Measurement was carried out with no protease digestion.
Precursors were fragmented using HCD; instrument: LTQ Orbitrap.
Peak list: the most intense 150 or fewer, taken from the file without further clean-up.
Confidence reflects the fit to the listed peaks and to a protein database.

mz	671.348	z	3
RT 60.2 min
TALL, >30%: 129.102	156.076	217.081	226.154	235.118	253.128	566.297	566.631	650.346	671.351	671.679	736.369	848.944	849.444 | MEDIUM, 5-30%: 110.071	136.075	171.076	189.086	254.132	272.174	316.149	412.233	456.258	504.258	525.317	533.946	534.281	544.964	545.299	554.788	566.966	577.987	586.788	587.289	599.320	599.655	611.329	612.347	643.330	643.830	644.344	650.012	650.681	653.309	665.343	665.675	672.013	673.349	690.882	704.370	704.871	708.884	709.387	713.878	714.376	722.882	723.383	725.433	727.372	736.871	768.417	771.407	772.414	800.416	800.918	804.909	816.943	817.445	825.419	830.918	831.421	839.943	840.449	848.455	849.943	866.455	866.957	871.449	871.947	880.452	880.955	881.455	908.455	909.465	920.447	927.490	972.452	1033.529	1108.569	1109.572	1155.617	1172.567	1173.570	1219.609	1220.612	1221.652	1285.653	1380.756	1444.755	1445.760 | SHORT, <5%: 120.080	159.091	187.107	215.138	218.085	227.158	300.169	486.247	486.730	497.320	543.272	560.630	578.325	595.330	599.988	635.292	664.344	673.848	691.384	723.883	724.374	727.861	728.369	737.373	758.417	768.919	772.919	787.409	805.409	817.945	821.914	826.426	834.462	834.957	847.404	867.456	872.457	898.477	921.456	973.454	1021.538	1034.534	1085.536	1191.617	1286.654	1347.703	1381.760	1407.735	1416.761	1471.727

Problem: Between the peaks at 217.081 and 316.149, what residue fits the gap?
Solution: That is a gap of 99.068, so it matches valine (V) (residue mass 99.068).

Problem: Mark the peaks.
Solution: 156.076 = y1 +H | 253.128 = y2 +P | 595.330 = y5 +RSV | 724.374 = y6 +E | 825.419 = y7 +T | 972.452 = y8 +M(+15.99) | 486.730 = y8++ | 1085.536 = y9 +I | 543.272 = y9++ | 1172.567 = y10 +S | 586.788 = y10++ | 1285.653 = y11 +I | 643.330 = y11++ | 1471.727 = y12 +W | 736.369 = y12++ | 800.416 = y13++ +K | 848.944 = y14++ +P | 566.297 = y14+++ | 898.477 = y15++ +V | 599.320 = y15+++ | 217.081 = b2 +TD | 316.149 = b3 +V | 727.372 = b6 +PKW | 927.490 = b8 +IS | 787.409 = b13++ | 830.918 = b14++ +S | 880.452 = b15++ +V | 235.118 = y2-H2O | 908.455 = y8-CH4SO | 1021.538 = y9-CH4SO | 1108.569 = y10-CH4SO | 554.788 = y10-CH4SO++ | 1221.652 = y11-CH4SO | 611.329 = y11-CH4SO++ | 1407.735 = y12-CH4SO | 704.370 = y12-CH4SO++ | 727.861 = y12-NH3++ | 768.417 = y13-CH4SO++ | 816.943 = y14-CH4SO++ | 839.943 = y14-H2O++ | 821.914 = b14-H2O++ | 871.449 = b15-H2O++ | 189.086 = a2 | 650.012 = parent-CH4SO+++ | 665.343 = parent-H2O+++ | 187.107 = internal SV | 226.154 = internal PK | 272.174 = internal WI-CO | 300.169 = internal WI | 412.233 = internal PKW | 525.317 = internal PKWI | 612.347 = internal PKWIS | 725.433 = internal PKWISI | 110.071 = Imm-H | 159.091 = Imm-W | 218.085 = b2 M+1 | 227.158 = internal PK M+1 | 254.132 = y2 M+1 | 566.631 = y14+++ M+1 | 566.966 = y14+++ M+2 | 587.289 = y10++ M+1 | 599.655 = y15+++ M+1 | 599.988 = y15+++ M+2 | 643.830 = y11++ M+1 | 650.346 = parent-CH4SO+++ M+1 | 650.681 = parent-CH4SO+++ M+2 | 665.675 = parent-H2O+++ M+1 | 704.871 = y12-CH4SO++ M+1 | 728.369 = b6 M+1 | 736.871 = y12++ M+1 | 737.373 = y12++ M+2 | 768.919 = y13-CH4SO++ M+1 | 800.918 = y13++ M+1 | 817.445 = y14-CH4SO++ M+1 | 817.945 = y14-CH4SO++ M+2 | 826.426 = y7 M+1 | 831.421 = b14++ M+1 | 840.449 = y14-H2O++ M+1 | 849.444 = y14++ M+1 | 849.943 = y14++ M+2 | 871.947 = b15-H2O++ M+1 | 880.955 = b15++ M+1 | 881.455 = b15++ M+2 | 909.465 = y8-CH4SO M+1 | 973.454 = y8 M+1 | 1109.572 = y10-CH4SO M+1 | 1173.570 = y10 M+1 | 1286.654 = y11 M+1

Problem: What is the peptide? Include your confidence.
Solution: TDVPKWISIM(+15.99)TERSVPH 0.99